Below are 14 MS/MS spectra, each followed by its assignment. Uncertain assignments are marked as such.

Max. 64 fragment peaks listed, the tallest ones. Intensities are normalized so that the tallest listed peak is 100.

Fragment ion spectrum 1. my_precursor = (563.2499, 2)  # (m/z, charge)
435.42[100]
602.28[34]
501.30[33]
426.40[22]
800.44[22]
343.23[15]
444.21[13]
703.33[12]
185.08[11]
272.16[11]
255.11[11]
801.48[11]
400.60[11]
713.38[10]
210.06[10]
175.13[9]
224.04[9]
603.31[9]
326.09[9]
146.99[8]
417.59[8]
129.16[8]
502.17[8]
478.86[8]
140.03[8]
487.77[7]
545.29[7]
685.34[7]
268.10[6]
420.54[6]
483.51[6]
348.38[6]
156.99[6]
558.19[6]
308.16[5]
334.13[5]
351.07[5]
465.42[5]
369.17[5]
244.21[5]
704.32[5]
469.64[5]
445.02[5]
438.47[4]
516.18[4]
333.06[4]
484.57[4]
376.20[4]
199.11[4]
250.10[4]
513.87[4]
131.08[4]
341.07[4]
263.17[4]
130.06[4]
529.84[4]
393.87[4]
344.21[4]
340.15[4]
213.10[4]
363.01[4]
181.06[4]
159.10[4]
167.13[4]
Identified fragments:
a2: 131.08
b2: 159.10
y1: 175.13
y2-NH3: 255.11
y2: 272.16
b3-H2O: 308.16
b3: 326.09
y3: 343.23
y9-H3PO4^2: 435.42
y4: 444.21
y4 isotope: 445.02
y5: 501.30
y5 isotope: 502.17
y6: 602.28
y6 isotope: 603.31
y7: 703.33
y7 isotope: 704.32
y8: 800.44
y8 isotope: 801.48
Shortlist:
#1 ASS(+79.97)PTTGTAPR (confidence 95%)
Molecular formula: C42H73N14O20P
Order not fixed by the main ion series: A1-S2

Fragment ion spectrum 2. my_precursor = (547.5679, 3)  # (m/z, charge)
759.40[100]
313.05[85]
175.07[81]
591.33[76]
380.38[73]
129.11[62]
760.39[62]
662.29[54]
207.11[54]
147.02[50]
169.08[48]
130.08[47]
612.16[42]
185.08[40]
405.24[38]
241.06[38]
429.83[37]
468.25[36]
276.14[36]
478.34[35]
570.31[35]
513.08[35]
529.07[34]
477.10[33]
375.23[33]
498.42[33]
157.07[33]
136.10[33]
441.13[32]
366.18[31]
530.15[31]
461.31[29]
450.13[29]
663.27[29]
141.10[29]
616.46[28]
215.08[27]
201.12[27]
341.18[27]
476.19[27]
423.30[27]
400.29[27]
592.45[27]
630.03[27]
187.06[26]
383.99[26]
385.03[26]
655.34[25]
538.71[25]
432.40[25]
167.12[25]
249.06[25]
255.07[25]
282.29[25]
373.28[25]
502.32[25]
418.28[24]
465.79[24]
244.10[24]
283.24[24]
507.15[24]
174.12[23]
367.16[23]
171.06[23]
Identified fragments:
y1-H2O: 157.07
b2-H2O: 169.08
y1: 175.07
b2: 187.06
y2-H2O: 244.10
y7^2: 380.38
y4: 477.10
y5: 591.33
y5 isotope: 592.45
y6: 662.29
y6 isotope: 663.27
y7: 759.40
y7 isotope: 760.39
Shortlist:
#1 EGSQGELT(+79.97)PANSQSR (confidence 70%)
#2 EGS(+79.97)QGELTPANSQSR (confidence 30%)

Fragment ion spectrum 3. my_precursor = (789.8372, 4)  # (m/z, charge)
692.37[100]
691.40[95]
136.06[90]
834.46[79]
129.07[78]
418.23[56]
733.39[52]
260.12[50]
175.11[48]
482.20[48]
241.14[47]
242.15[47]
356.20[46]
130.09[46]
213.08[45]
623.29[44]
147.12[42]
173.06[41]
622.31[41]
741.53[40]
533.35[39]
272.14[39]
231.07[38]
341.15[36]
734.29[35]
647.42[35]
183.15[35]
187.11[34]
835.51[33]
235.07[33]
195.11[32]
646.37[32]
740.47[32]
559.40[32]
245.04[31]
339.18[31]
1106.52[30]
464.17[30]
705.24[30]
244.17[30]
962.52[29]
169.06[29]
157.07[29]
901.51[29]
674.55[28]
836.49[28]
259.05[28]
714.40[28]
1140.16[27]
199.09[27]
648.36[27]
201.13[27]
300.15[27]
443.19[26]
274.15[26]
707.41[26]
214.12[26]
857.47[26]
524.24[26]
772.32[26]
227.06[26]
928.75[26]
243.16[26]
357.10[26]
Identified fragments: nothing assigned
Shortlist: not identified

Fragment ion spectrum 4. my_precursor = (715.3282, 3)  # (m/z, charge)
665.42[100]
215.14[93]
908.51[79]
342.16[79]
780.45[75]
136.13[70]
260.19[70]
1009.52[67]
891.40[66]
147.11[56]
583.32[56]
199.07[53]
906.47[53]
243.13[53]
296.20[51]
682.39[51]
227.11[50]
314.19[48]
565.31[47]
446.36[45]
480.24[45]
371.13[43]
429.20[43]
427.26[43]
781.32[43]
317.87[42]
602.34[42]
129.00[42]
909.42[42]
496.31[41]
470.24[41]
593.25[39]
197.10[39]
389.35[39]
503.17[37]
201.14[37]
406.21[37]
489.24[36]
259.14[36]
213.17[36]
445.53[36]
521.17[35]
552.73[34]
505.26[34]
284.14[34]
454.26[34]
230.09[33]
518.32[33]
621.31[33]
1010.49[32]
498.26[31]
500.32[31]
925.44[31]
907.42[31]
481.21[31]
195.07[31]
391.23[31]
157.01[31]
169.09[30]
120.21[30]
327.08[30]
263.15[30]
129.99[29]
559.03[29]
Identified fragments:
immonium F: 120.21
y1: 147.11
a2: 215.14
b2: 243.13
y2: 260.19
b3: 314.19
y3: 389.35
b4: 427.26
y4: 518.32
b10-H2O^2: 559.03
b6-H3PO4: 583.32
y5: 665.42
y6: 780.45
y6 isotope: 781.32
y7: 908.51
y7 isotope: 909.42
y8: 1009.52
y8 isotope: 1010.49
Shortlist:
#1 ELALSS(+79.97)PEDLTQDFEELK (confidence 80%)
#2 ELALS(+79.97)SPEDLTQDFEELK (confidence 15%)

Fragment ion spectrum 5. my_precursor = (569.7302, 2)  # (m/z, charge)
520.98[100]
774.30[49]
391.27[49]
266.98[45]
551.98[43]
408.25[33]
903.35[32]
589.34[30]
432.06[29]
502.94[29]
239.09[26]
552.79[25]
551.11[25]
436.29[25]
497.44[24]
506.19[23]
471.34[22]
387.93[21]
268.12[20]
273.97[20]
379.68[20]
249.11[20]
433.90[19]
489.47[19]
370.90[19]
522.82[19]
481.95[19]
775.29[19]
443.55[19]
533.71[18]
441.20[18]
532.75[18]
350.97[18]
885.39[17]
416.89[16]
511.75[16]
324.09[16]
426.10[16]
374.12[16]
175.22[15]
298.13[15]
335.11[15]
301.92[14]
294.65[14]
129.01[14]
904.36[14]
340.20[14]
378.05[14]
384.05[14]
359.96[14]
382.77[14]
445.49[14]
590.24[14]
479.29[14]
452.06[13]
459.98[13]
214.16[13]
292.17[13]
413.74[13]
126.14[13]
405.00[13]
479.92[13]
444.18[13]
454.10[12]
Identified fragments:
y1: 175.22
a2: 239.09
b2-H2O: 249.11
b2: 266.98
b3: 324.09
y3-NH3: 374.12
y3: 391.27
y6^2: 408.25
b4: 452.06
y4: 506.19
prec-H3PO4^2: 520.98
y5-H3PO4: 589.34
y5-H3PO4 isotope: 590.24
y7-H3PO4: 774.30
y7-H3PO4 isotope: 775.29
y8-H3PO4: 903.35
y8-H3PO4 isotope: 904.36
Shortlist:
#1 HEGKT(+79.97)DSER (confidence 98%)
Molecular formula: C41H68N15O21P
Order not fixed by the main ion series: H1-E2, S7-E8

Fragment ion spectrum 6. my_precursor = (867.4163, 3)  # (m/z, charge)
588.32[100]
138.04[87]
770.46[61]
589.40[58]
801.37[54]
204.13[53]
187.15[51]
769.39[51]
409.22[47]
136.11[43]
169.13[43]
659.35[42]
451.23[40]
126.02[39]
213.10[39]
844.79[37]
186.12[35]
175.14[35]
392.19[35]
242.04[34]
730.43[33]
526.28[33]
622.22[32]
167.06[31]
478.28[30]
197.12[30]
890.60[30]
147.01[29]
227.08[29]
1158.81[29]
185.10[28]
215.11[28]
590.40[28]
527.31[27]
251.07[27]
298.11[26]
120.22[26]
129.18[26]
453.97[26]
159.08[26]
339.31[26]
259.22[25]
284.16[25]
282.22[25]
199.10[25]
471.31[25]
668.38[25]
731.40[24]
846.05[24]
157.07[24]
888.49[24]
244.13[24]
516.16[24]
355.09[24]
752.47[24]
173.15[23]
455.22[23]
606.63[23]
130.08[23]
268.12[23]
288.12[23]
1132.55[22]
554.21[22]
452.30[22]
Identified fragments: nothing assigned
Shortlist: none found

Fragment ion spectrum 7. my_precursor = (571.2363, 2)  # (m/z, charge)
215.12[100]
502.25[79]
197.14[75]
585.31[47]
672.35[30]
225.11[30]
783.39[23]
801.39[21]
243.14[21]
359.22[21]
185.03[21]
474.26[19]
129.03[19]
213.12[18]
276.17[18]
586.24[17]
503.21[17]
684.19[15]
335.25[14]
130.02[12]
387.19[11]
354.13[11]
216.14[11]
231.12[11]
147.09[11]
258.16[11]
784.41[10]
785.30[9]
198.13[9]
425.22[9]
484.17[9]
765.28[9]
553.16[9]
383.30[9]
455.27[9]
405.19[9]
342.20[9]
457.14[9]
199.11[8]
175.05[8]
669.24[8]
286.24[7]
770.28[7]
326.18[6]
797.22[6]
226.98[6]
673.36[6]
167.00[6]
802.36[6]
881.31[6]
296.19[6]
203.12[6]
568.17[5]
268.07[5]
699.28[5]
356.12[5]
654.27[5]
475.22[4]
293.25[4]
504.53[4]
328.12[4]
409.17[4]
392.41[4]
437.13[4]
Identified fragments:
y1-H2O: 129.03
y1: 147.09
a2: 215.12
b2-H2O: 225.11
b2: 243.14
y2-H2O: 258.16
y2: 276.17
y5-H3PO4^2: 286.24
y5^2: 335.25
b3-H2O: 354.13
y3-H2O: 387.19
y3: 405.19
b4-H2O: 455.27
y4-H3PO4: 474.26
y4-H3PO4 isotope: 475.22
y5: 669.24
y6-H3PO4: 672.35
y6-H3PO4 isotope: 673.36
y6: 770.28
y7-H3PO4: 801.39
y7-H3PO4 isotope: 802.36
y7-H2O: 881.31
Shortlist:
#1 ELETPS(+79.97)EEK (confidence 90%)
#2 ELET(+79.97)PSEEK (confidence 5%)
Molecular formula: C44H73N10O23P
Order not fixed by the main ion series: E1-L2, P5-S6

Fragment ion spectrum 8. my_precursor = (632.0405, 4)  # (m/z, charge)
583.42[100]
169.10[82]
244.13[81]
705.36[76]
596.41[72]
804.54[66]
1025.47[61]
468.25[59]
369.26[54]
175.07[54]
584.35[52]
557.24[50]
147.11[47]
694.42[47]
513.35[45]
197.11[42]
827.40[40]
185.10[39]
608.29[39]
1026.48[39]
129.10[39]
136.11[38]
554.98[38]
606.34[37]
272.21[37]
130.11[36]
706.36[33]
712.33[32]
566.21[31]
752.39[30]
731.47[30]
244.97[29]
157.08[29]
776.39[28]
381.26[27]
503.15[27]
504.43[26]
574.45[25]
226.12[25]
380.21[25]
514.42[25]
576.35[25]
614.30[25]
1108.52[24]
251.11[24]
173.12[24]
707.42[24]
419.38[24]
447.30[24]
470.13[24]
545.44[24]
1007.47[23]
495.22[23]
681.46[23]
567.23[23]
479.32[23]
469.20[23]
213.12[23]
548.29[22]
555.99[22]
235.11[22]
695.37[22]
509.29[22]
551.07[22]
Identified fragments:
y1-H2O or y2^2: 157.08
a2: 169.10
y1: 175.07
y3^2: 185.10
b2: 197.11
y3: 369.26
b4: 447.30
y4: 468.25
y4 isotope: 469.20
y9^2: 513.35
a5: 548.29
b5: 576.35
y5: 583.42
y11^2: 614.30
b6: 705.36
b6 isotope: 706.36
y6: 712.33
y19^3: 731.47
a7: 776.39
b7: 804.54
y7: 827.40
y9-H2O: 1007.47
y9: 1025.47
y9 isotope: 1026.48
y10-H2O: 1108.52
Shortlist:
#1 VPHLEEVMS(+79.97)PVTTPTDEDVGHR (confidence 65%)
#2 VPHLEEVMSPVTT(+79.97)PTDEDVGHR (confidence 30%)

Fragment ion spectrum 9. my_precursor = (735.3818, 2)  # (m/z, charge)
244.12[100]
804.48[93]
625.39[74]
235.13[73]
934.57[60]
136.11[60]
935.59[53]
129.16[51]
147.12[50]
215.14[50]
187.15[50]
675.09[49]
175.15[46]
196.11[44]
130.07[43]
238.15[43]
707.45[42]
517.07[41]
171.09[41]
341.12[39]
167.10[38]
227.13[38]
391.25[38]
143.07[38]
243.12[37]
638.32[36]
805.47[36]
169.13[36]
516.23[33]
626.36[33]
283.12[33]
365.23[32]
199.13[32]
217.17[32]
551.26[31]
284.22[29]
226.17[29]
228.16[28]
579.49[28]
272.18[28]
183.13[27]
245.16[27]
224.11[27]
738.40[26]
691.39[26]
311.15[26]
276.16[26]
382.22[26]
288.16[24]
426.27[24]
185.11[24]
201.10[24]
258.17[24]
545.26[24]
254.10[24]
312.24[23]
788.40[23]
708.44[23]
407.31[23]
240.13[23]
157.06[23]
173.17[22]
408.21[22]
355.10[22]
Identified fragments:
y1: 147.12
a2: 187.15
b2: 215.14
y2-H2O: 226.17
y2 or a3: 244.12
b3-H2O: 254.10
b3: 272.18
b4-H3PO4: 341.12
y3: 391.25
y9^2: 516.23
y11-H3PO4^2: 579.49
y5: 625.39
y5 isotope: 626.36
y6: 738.40
y8: 934.57
Shortlist:
#1 LTGS(+79.97)PPVLPHFPK (confidence 99%)
Molecular formula: C67H105N16O19P
Order not fixed by the main ion series: L1-T2, P6-V7, P9-H10, F11-P12

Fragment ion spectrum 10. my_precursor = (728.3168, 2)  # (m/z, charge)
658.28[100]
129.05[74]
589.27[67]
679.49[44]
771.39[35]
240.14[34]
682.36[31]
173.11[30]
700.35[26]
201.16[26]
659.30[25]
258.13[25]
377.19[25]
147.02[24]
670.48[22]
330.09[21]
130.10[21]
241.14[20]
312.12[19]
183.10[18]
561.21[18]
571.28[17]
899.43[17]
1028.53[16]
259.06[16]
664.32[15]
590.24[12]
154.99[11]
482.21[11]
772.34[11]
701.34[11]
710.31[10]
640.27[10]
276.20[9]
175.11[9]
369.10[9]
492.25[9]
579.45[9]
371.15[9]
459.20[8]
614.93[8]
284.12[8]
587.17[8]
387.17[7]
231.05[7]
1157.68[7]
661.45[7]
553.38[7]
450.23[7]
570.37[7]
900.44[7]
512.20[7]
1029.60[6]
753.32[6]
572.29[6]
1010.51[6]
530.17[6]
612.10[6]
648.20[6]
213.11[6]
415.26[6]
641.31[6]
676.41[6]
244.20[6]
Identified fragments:
y1-H2O: 129.05
y1: 147.02
a2: 173.11
b2-H2O: 183.10
b2: 201.16
y2-H2O: 258.13
y2: 276.20
b3-H2O: 312.12
b3: 330.09
y3: 377.19
y8-H3PO4^2: 450.23
b4: 459.20
y4: 492.25
y5-H3PO4: 561.21
b5-NH3: 570.37
y10-H3PO4^2: 579.45
b5: 587.17
y11-H3PO4^2: 614.93
y6-H3PO4: 658.28
prec-H3PO4^2: 679.49
b6-H2O: 682.36
b6: 700.35
b6 isotope: 701.34
y7-H3PO4: 771.39
y7-H3PO4 isotope: 772.34
y8-H3PO4: 899.43
y8-H3PO4 isotope: 900.44
y9-H3PO4: 1028.53
y9-H3PO4 isotope: 1029.60
y10-H3PO4: 1157.68
Shortlist:
#1 EAEEKLPS(+79.97)DTEK (confidence 99%)
Molecular formula: C57H95N14O28P
Order not fixed by the main ion series: E1-A2, P7-S8

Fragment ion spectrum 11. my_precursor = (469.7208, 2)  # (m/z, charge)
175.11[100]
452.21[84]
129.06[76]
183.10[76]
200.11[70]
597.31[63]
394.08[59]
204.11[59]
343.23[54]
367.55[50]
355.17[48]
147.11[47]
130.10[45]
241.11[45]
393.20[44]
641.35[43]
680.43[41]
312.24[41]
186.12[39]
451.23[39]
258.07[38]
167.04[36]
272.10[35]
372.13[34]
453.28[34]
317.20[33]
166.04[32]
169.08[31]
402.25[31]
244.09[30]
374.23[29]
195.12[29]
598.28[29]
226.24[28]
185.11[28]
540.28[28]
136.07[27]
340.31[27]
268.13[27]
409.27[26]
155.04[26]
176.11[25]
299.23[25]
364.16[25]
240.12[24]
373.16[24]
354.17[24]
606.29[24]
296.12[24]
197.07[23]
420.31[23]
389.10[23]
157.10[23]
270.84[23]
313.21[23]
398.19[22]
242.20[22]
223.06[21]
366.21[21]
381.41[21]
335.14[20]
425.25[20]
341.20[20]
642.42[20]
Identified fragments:
y1-H2O: 129.06
y1: 147.11
b2-NH3: 183.10
y2-H2O: 186.12
b2: 200.11
y2: 204.11
y3-H2O: 299.23
y3: 317.20
y4: 374.23
y6-H3PO4: 540.28
y7-H3PO4: 641.35
y7-H3PO4 isotope: 642.42
Shortlist:
#1 AQTS(+79.97)PGLGK (confidence 80%)
#2 AQT(+79.97)SPGLGK (confidence 15%)

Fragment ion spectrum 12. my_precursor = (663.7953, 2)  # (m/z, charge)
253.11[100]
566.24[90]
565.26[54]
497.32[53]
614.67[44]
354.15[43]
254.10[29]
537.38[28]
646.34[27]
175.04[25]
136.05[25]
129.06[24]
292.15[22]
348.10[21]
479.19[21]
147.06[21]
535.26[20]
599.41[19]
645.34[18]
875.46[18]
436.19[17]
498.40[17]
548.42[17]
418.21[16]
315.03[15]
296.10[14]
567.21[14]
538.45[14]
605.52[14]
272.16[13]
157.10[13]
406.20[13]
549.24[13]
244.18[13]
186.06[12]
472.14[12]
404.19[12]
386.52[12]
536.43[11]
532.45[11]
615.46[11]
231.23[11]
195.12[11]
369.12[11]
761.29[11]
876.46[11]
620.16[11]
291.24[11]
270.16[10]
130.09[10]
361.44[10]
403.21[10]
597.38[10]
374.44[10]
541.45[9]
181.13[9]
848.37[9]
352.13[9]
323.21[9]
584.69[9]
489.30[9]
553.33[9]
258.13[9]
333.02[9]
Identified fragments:
y1-H2O: 129.06
y1: 147.06
b2: 253.11
b3: 354.15
y4: 497.32
y4 isotope: 498.40
b5: 566.24
b5 isotope: 567.21
prec-H3PO4^2: 614.67
y5-H2O: 646.34
y6: 761.29
y8-H3PO4: 875.46
Shortlist:
#1 HDTPDPS(+79.97)PPRK (confidence 99%)
Molecular formula: C53H84N17O21P
Order not fixed by the main ion series: H1-D2, P4-D5, P6-S7, P8-R10

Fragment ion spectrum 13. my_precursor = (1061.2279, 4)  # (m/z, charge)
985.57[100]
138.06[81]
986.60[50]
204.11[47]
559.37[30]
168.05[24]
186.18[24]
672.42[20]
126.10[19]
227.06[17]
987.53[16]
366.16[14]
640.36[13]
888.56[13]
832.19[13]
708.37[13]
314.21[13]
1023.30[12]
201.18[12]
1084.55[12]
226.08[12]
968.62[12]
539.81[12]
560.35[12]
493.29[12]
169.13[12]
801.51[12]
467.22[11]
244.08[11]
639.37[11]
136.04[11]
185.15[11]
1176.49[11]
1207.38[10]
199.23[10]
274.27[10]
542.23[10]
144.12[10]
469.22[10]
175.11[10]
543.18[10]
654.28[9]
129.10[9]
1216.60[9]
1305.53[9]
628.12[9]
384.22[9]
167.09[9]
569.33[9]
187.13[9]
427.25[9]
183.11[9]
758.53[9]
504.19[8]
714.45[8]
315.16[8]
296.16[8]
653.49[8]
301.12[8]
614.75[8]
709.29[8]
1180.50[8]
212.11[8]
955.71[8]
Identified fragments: nothing assigned
Shortlist: unidentified

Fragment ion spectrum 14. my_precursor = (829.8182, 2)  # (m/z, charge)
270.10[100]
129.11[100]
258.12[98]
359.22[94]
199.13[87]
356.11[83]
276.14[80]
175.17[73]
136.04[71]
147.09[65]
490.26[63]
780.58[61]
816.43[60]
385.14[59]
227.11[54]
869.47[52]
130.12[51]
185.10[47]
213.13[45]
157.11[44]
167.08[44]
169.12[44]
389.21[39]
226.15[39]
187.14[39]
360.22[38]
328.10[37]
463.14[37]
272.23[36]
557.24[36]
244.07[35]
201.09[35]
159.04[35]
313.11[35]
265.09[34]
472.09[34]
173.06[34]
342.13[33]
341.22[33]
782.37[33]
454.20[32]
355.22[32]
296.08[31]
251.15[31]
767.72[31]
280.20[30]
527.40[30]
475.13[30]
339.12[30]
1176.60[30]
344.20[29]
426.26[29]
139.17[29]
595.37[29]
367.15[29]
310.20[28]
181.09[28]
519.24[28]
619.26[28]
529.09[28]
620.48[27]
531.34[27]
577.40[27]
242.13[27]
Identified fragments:
y1-H2O: 129.11
immonium Y: 136.04
y1: 147.09
b2-H3PO4: 167.08
b2: 265.09
b3-H3PO4: 270.10
y2: 276.14
b4-H3PO4: 385.14
y3: 389.21
y7-H2O^2: 426.26
b5-H3PO4: 472.09
y4: 490.26
b6-H3PO4: 529.09
y5: 619.26
prec-H3PO4^2: 780.58
y6: 782.37
y7: 869.47
y10: 1176.60
Shortlist:
#1 S(+79.97)PCDSGYSYETIEK (confidence 75%)
#2 SPCDS(+79.97)GYSYETIEK (confidence 20%)

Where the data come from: Organism of origin: Mus musculus. Instrument = Orbitrap Fusion Lumos. Fragment tolerance: 0.5 m/z.